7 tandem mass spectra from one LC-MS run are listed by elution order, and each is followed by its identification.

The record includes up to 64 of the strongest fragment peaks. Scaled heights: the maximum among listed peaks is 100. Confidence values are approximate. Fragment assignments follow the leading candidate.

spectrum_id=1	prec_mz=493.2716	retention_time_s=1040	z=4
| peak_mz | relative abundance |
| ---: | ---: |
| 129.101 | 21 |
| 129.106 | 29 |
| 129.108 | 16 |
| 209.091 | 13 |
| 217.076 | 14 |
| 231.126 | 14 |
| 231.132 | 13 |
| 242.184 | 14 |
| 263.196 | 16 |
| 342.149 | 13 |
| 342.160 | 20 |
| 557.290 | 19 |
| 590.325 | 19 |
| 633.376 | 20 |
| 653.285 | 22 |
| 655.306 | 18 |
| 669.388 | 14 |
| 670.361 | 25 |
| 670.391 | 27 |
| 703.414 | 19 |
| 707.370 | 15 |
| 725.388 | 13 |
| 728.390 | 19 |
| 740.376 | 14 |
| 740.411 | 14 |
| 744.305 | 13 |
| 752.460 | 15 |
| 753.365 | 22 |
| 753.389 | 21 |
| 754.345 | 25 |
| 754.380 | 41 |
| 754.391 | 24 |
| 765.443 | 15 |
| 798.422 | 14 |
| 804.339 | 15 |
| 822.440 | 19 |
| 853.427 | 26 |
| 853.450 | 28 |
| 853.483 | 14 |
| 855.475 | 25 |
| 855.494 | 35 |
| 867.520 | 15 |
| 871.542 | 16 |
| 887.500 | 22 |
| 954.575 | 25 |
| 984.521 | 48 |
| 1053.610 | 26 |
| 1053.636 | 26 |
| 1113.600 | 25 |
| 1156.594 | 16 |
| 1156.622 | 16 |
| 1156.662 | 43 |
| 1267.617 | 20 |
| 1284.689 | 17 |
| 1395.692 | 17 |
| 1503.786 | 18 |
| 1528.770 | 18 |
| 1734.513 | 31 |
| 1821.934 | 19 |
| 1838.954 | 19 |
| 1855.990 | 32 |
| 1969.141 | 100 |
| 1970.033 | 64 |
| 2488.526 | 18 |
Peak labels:
ion	m/z
y2	342.160
y4	557.290
y5	670.361
y7	855.475
y8	954.575
y9	1053.610
y10	1156.622
y11	1284.689
y13	1528.770
b2	242.184
b13^2+	707.370
y11-NH3	1267.617
y12-H2O	1395.692
y16-H2O	1838.954
prec	1970.033
Candidate peptides:
1) IKSLDEQCVVGKISKHW (99%)
Theoretical neutral mass: 1969.0455 Da
Intensity explained: 23%
Species: Homo sapiens

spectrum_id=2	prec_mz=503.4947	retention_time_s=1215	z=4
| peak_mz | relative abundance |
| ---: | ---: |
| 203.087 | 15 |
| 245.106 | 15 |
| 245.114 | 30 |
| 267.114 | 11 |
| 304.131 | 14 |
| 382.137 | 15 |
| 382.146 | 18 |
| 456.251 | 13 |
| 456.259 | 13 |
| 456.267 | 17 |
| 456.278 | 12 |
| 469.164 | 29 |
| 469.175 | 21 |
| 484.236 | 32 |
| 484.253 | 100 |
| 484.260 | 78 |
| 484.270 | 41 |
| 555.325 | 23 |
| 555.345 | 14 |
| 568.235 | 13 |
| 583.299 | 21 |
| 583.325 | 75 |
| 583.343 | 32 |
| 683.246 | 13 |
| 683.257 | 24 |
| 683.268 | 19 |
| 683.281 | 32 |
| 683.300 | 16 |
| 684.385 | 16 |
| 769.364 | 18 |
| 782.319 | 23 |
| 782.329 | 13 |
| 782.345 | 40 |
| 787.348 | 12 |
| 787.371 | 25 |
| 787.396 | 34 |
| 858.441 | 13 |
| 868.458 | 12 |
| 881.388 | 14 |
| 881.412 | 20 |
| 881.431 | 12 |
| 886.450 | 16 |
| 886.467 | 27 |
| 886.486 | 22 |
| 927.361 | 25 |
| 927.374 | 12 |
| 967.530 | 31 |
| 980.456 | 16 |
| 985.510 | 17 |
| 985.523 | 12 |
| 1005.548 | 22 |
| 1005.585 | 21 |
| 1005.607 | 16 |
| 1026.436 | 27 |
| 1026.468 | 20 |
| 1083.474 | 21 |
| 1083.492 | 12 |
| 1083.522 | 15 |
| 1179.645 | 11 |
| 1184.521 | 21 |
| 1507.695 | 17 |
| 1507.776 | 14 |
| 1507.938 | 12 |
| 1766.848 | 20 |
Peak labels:
ion	m/z
y2	245.114
y8	927.374
y9	1026.436
b4	484.253
b5	583.325
b7	787.371
b8	886.450
b9	985.510
b16	1766.848
b7-H2O	769.364
a4	456.259
a5	555.325
int. VTC	304.131
int. HED	382.137
int. SHED	469.175
Candidate peptides:
1) RTPEVTCVVVDVSHEDPE (90%)
Theoretical neutral mass: 2009.9364 Da
Intensity explained: 30%

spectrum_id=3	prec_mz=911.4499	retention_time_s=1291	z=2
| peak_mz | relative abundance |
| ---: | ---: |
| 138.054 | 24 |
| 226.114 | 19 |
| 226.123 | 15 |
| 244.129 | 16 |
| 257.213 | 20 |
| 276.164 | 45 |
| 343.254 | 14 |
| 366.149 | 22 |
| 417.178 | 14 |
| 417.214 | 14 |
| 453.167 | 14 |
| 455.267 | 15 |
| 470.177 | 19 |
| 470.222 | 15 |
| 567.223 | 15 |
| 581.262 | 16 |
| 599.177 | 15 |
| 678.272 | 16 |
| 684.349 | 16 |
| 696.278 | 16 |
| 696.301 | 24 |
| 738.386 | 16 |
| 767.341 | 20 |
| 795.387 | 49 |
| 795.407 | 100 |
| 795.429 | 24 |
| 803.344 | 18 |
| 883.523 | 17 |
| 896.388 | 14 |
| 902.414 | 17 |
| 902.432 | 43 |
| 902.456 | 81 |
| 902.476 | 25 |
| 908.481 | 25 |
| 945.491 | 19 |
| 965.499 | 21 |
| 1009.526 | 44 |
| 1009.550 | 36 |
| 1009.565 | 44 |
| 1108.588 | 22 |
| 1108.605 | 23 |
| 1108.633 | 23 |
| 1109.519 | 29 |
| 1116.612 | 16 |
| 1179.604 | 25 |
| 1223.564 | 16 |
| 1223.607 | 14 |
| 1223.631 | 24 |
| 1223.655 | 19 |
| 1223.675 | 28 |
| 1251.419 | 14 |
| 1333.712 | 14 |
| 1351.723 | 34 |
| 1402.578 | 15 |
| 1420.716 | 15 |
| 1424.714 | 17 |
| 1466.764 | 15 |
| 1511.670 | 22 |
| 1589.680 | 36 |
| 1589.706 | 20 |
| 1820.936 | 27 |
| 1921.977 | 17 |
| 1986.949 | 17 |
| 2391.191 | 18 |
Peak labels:
ion	m/z
y2	276.164
y6	738.386
y7	795.407
y8	908.481
y9	1009.526
y10	1108.605
y11	1223.631
y12	1351.723
y13	1466.764
y12-H2O	1333.712
b4-H2O	453.167
b5-H2O	581.262
b6-H2O	696.278
b8-H2O	896.388
prec-H2O^2+	902.432
int. PEDK	470.222
Candidate peptides:
1) EPEDKDVTIGFSLDRT (99%)
Theoretical neutral mass: 1820.8792 Da
Intensity explained: 30%
Species: Homo sapiens

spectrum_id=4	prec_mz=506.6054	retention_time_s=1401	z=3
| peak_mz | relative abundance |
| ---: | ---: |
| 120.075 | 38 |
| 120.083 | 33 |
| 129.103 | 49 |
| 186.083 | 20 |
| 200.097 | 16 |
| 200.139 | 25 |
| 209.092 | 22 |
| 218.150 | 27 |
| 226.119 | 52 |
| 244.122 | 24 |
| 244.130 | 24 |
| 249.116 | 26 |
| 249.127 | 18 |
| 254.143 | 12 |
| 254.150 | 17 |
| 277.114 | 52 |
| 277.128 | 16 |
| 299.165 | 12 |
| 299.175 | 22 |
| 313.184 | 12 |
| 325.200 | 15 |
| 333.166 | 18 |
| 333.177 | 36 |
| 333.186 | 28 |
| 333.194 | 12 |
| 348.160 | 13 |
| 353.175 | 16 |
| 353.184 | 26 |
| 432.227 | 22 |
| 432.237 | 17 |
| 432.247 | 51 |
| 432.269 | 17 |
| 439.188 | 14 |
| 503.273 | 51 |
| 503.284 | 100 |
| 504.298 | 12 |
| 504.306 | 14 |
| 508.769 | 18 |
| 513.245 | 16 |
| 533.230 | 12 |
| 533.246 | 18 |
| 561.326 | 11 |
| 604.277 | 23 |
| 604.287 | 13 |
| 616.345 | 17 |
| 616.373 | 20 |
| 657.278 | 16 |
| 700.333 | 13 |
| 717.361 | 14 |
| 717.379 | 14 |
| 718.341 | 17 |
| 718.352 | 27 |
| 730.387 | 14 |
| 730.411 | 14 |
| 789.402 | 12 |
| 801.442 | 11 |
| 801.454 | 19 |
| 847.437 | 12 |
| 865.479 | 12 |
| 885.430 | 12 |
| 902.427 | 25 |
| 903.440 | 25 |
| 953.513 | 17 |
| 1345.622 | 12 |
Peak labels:
ion	m/z
y2	218.150
y3	333.177
y4	432.247
y5	503.284
y6	616.373
y7	730.411
y8	801.442
b2	277.114
b3	348.160
b5	533.230
b6	604.277
b7	717.361
b9	902.427
y2-H2O	200.139
b7-NH3	700.333
b9-NH3	885.430
a2	249.127
int. LAN	299.175
int. GALA	313.184
F immonium	120.083
b9 M+1	903.440
Candidate peptides:
1) FEAQGALANIAVDKA (99%)
Theoretical neutral mass: 1516.7886 Da
Intensity explained: 40%
Species: Homo sapiens

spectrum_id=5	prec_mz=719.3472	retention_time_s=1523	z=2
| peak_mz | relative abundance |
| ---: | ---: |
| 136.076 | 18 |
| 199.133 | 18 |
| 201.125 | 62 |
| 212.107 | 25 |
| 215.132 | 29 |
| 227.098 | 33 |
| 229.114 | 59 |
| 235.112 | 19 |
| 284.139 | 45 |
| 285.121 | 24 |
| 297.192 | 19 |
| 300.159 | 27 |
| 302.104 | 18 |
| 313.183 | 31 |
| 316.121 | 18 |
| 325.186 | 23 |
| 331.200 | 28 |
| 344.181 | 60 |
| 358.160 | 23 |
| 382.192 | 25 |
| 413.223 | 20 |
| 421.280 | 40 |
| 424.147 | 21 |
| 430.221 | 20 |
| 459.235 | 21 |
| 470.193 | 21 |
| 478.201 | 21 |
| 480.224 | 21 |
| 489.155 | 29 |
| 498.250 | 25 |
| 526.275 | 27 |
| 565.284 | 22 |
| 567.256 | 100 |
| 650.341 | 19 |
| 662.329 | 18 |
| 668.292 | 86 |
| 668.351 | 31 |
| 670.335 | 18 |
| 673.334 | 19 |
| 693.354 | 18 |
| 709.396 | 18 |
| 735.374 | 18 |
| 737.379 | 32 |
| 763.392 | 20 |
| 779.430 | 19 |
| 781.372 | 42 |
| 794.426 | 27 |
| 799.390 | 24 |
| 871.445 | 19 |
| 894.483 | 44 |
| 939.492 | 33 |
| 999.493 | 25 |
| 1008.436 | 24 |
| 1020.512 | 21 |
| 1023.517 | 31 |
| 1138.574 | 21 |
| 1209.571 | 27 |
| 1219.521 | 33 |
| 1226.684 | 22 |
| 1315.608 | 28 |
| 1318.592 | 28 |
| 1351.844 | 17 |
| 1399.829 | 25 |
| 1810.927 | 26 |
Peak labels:
ion	m/z
y2	285.121
y4	470.193
y5	567.256
y6	668.292
y7	781.372
y8	894.483
y9	1023.517
y10	1138.574
y11	1209.571
b2	229.114
b3	300.159
b8	871.445
y7-H2O	763.392
y7-H2O^2+	382.192
a2	201.125
int. ADE	316.121
int. DEL	358.160
Candidate peptides:
1) DLADELITPQGHE (99%)
Theoretical neutral mass: 1436.6783 Da
Intensity explained: 36%
Species: Homo sapiens

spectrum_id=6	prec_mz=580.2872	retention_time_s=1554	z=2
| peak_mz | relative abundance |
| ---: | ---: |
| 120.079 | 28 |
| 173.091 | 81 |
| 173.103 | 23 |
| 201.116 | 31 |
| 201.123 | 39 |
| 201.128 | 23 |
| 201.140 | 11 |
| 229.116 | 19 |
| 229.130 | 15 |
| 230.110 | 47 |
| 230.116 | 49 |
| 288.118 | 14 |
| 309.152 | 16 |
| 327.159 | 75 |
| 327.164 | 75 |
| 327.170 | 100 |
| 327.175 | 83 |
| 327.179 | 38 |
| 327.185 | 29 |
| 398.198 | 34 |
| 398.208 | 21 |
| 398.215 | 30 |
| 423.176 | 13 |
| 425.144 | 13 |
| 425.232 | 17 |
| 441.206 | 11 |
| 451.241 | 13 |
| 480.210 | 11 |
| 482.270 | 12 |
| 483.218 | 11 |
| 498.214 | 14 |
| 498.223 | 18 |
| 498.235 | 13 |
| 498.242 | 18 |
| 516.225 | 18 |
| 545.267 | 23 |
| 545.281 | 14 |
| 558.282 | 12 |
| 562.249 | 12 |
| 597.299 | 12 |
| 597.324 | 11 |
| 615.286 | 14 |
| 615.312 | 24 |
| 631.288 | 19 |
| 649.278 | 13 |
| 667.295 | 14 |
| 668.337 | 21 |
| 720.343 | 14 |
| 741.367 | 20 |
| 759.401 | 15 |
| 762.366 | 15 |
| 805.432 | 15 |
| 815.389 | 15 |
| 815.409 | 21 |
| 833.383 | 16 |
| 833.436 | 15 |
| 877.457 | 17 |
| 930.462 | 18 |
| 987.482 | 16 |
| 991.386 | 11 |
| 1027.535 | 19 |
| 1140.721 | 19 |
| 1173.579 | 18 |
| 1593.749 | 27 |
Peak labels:
ion	m/z
y2	173.091
y3	230.116
y4	327.164
y5	398.208
y6	545.267
b2	229.116
b5	516.225
b6	615.286
b7	762.366
b8	833.383
b9	930.462
b10	987.482
y4-H2O	309.152
b5-H2O	498.223
b6-H2O	597.299
b8-H2O	815.389
a2	201.123
int. GTE	288.118
F immonium	120.079
Candidate peptides:
1) DIGTEVFAPGPG (99%)
Theoretical neutral mass: 1158.5557 Da
Intensity explained: 33%
Species: Homo sapiens

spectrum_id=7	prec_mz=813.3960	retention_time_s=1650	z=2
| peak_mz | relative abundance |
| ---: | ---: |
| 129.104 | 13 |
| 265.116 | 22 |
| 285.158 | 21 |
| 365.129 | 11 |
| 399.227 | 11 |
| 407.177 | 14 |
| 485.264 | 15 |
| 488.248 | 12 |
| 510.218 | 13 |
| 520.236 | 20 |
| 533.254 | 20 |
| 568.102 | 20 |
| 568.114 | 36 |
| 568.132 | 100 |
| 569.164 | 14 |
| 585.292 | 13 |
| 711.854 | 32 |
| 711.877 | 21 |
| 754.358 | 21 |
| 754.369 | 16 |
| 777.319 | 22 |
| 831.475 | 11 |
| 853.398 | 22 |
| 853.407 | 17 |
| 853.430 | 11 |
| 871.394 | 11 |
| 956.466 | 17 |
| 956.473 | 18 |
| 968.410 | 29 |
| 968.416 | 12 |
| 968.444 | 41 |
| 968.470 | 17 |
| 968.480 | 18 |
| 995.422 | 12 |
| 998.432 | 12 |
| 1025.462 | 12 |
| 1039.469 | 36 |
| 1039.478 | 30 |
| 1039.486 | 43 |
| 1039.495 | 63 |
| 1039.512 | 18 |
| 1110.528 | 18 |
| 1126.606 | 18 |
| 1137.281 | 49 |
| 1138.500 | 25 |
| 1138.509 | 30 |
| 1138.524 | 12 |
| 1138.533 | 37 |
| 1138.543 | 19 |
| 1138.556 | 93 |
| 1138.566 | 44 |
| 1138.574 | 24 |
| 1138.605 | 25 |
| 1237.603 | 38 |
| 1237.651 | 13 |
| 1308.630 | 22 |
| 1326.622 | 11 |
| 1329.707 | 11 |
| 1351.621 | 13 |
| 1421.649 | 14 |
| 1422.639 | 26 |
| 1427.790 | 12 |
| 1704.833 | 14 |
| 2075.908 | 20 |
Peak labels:
ion	m/z
y5	488.248
b8	853.407
b9	968.444
b10	1039.469
b10^2+	520.236
b11	1138.533
b12	1237.603
b13	1351.621
b14^2+	711.854
a11	1110.528
Candidate peptides:
1) DDLTTHAVDAVVNAAN (99%)
Theoretical neutral mass: 1624.7693 Da
Intensity explained: 18%
Species: Homo sapiens

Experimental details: The specimen is from Homo sapiens. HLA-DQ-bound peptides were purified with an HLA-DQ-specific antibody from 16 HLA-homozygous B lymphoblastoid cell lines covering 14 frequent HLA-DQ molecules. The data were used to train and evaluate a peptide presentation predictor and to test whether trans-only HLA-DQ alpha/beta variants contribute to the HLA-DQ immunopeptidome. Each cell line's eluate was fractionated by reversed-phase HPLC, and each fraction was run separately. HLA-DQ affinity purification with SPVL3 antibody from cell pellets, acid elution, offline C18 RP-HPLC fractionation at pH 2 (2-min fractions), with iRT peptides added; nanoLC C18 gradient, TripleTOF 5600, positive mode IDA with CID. Conditions of this sample: run type: fraction series; strain: IHW09075; material: HLA-homozygous B lymphoblastoid cells; medium: RPMI with 15% fetal bovine serum and sodium pyruvate; extract: HLA-DQ-bound peptides (SPVL3 antibody affinity eluate); fraction: RP-HPLC fraction 21. Sample preparation did not include digestion with a protease. Acquisition was done on TripleTOF 5600.